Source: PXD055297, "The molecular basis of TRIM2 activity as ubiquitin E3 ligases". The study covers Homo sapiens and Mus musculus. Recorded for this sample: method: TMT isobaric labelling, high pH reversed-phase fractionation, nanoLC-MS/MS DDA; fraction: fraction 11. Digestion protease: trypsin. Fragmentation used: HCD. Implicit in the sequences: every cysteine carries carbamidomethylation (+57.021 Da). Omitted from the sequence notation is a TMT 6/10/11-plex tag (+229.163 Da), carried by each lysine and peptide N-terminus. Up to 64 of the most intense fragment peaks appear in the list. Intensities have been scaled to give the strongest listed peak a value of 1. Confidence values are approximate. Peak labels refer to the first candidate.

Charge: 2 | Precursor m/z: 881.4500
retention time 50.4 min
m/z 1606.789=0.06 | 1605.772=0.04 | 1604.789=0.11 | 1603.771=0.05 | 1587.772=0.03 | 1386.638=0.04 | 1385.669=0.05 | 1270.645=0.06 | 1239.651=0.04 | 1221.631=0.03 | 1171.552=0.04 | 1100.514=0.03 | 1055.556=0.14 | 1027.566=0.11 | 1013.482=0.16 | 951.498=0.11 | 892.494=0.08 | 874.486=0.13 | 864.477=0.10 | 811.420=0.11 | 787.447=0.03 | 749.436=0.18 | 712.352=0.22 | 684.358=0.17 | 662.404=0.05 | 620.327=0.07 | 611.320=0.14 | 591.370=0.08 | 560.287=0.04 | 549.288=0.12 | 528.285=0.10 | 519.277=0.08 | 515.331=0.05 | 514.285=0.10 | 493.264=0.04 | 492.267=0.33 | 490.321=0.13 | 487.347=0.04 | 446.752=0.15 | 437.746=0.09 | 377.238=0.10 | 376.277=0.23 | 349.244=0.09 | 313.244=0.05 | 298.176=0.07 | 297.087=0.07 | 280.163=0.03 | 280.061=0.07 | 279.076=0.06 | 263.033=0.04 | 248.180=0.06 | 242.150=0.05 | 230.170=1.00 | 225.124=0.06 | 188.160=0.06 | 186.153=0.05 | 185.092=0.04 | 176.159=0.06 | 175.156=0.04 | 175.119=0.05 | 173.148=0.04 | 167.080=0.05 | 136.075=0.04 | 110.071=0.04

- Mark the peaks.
  376.277	y(1)+
490.321	y(2)+
591.370	y(3)+
662.404	y(4)+
749.436	y(5)+
951.498	y(7)+
1270.645	y(10)+
1385.669	y(11)+
377.238	b(1)+
492.267	b(2)+
549.288	b(3)+
712.352	b(4)+
811.420	b(5)+
1013.482	b(7)+
1100.514	b(8)+
1171.552	b(9)+
1386.638	b(11)+
349.244	a(1)+
684.358	a(4)+
136.075	immonium Y
230.170	whole tag

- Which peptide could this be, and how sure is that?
  FDGYVSDSATNK (prob. 0.90)

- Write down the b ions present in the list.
  b1, b2, b3, b4, b5, b7, b8, b9 and b11.